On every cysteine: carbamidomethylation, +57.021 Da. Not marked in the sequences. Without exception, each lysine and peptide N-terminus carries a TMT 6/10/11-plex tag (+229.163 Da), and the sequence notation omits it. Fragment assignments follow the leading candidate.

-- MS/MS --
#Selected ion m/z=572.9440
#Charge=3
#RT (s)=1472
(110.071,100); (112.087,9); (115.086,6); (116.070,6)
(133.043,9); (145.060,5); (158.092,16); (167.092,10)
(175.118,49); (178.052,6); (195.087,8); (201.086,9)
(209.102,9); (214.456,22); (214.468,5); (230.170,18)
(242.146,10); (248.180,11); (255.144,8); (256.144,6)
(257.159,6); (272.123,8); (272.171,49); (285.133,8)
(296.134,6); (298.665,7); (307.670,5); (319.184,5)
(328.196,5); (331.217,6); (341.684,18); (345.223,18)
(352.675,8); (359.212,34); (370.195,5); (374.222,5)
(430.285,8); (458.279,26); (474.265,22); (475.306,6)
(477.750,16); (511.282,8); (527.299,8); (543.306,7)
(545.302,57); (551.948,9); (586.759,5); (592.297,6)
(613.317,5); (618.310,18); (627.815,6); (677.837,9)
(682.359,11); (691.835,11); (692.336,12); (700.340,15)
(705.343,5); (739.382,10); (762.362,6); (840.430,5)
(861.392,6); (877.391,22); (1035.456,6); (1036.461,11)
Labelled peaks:
175.118: y1
345.223: y3
474.265: y4
545.302: y5
682.359: y6
341.684: y6++
739.382: y7
370.195: y7++
840.430: y8
359.212: b1
458.279: b2
618.310: b3
705.343: b4
762.362: b5
877.391: b6
1035.456: b8
586.759: b9++
158.092: y1-NH3
257.159: y2-NH3
328.196: y3-NH3
331.217: a1
430.285: a2
145.060: int SG
167.092: int GH-CO
195.087: int GH
201.086: int AE
209.102: int HA
272.123: int AEA
296.134: int TGH
110.071: imm. H
112.087: imm. R-NH3
133.043: imm. C(cam)
230.170: cleaved tag
Top hit: EVCSGDTGHAEAVR, 0.99
Formula: C66[13C]4H114N21[15N]O26S; Calculated monoisotopic mass: 1715.8100 Da; Matched intensity: 65%; Bonds covered: 12 of 13; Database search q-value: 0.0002; Measured neutral mass: 1715.810 Da; Order not shown by the fragments: A12-V13

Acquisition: Digested with trypsin.